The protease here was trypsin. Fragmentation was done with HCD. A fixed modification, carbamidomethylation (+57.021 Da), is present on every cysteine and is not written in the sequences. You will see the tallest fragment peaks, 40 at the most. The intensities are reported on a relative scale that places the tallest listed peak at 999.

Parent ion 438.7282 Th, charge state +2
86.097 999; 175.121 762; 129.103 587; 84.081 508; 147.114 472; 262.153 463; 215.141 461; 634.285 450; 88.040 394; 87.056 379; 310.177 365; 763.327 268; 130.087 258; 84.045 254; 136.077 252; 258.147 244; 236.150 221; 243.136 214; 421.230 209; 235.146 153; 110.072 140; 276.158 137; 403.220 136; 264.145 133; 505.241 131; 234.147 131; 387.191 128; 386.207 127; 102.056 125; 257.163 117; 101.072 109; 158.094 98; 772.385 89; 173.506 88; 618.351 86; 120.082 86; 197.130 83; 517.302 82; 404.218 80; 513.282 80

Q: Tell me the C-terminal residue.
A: K = lysine.

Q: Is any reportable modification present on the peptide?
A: No, nothing to report.

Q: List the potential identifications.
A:
- NGSTLEQK (near certain, 99%)

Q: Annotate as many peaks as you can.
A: 86.097: imm. L/I; 129.103: y(1)-H2O; 84.081: imm. K-NH3; 147.114: y(1); 87.056: a(1); 130.087: y(1)-NH3; 84.045: imm. E-H2O; 258.147: y(2)-NH3; 387.191: y(3)-NH3; 386.207: y(3)-H2O; 102.056: imm. E; 101.072: imm. Q; 618.351: y(5); 517.302: y(4); 404.218: y(3)

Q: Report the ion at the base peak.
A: The ion at m/z 86.097 is imm. L/I, corresponding to the immonium ion of leucine or isoleucine.

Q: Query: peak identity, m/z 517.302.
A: At m/z 517.302 the ion is y(4), which denotes the last 4 residues (LEQK), charge 1+.

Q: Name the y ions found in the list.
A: y1, y3, y4 and y5.

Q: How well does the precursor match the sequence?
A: Error +8.0 ppm vs. calculated m/z 438.7247.